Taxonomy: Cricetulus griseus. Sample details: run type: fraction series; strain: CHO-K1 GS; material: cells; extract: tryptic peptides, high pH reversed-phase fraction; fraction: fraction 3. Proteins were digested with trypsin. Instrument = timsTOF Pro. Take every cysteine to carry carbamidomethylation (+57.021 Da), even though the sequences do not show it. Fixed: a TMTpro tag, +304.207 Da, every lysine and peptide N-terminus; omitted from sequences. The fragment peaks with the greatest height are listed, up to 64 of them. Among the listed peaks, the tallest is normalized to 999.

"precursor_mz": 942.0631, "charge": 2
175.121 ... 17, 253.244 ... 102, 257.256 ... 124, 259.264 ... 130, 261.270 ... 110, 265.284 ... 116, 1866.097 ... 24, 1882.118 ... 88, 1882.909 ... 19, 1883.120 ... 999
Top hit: EDLYLKPIQR (0.60); anything else (0.40)
Fragment annotation: 175.121 -> y1; 1883.120 -> prec